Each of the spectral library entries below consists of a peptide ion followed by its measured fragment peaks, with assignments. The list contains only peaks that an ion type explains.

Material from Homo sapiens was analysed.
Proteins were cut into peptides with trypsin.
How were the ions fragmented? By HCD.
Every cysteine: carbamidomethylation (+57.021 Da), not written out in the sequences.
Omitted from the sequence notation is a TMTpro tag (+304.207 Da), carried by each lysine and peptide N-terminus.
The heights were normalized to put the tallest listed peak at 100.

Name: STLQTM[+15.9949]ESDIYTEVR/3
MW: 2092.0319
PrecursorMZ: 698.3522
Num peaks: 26
136.076 30 imm. Y
158.092 12 y1-17
175.119 58 y1
274.188 43 y2
305.215 25 whole tag
392.248 16 b1
475.284 29 b2-18
493.295 100 b2
504.276 25 y4
578.381 24 a3
588.368 15 b3-18
606.379 94 b3
667.339 47 y5
734.437 55 b4
780.423 49 y6
817.476 14 b5-18
895.450 31 y7
982.485 31 y8
983.483 36 y8 isotope
1093.516 12 y9-18
1094.514 13 y9-18 isotope
1111.527 31 y9
1194.569 11 y10-64
1195.566 15 y10-64 isotope
1295.610 14 b9-18
1296.615 17 b9-18 isotope
Confidence: almost certain, 99%

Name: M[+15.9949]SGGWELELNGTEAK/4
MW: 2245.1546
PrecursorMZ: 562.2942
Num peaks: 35
159.091 93 imm. W
172.071 5 NG internal
215.138 19 EL-28 internal
216.113 8 GW-28 internal
225.123 10 EL-18 internal
226.164 6 y1^2
228.134 5 LN internal
243.133 24 EL internal
244.107 9 GW internal
261.682 7 y2^2
305.215 18 whole tag
316.128 6 WE internal
354.164 5 ELE-18 internal
372.176 6 ELE internal
451.320 98 y1
452.250 16 b1
522.357 100 y2
532.304 8 b3-64
539.280 6 b2
589.326 22 b4-64
596.303 18 b3
625.329 5 a4
633.388 12 y3-18
651.399 31 y3
653.324 79 b4
752.447 5 y4
775.399 9 b5-64
791.457 5 y5-18
809.468 8 y5
811.405 9 a5
839.398 28 b5
904.446 10 b6-64
923.511 5 y6
968.445 32 b6
1210.569 6 b8
Confidence: almost certain, 99%